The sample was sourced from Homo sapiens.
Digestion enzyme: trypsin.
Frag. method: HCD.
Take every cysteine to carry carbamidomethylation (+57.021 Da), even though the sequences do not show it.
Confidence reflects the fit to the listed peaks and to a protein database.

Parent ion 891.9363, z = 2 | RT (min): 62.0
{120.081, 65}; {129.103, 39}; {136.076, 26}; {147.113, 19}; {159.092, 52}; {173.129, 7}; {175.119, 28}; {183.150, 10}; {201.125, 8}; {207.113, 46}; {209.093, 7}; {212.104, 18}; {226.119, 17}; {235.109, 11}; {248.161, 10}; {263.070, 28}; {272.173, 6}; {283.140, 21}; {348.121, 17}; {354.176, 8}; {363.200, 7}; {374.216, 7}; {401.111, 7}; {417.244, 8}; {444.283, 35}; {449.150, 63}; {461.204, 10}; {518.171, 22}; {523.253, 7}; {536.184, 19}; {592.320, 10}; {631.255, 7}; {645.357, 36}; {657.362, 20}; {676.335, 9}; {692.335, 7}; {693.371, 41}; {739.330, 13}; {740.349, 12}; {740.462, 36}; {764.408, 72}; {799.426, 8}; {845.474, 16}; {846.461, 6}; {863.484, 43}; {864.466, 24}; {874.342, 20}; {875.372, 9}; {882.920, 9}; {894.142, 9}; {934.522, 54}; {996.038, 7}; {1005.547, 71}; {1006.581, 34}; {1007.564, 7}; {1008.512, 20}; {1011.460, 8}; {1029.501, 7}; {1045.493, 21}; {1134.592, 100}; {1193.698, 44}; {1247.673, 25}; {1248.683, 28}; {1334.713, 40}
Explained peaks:
ion	m/z
y1 +R	175.119
y3 +QA	374.216
y5 +FA	592.320
y6 +T	693.371
y7 +A	764.408
y8 +V	863.484
y9 +A	934.522
y10 +A	1005.547
y11 +E	1134.592
y12 +I	1247.673
y13 +S	1334.713
b2 +M[Oxidation]D	263.070
b3 +W	449.150
b4 +S	536.184
y6-NH3	676.335
y8-H2O	845.474
y8-NH3	846.461
b4-H2O	518.171
b5-H2O	631.255
prec-H2O 2+	882.920
SI-CO internal	173.129
SI internal	201.125
Imm-F	120.081
Imm-W	159.092
y12 isotope	1248.683
Candidate peptides:
  M[Oxidation]DWSIEAAVATFAQAR (secure, 99%)
Calculated mass: 1781.8407 Da | Cleavages seen: 12 of 15 | Protein match: mRNA-capping enzyme (RNGTT, O60942) | Taxon: Homo sapiens | Precursor neutral mass: 1781.858 Da | Residues the ladder does not order: M1-D2, F12-A13, Q14-A15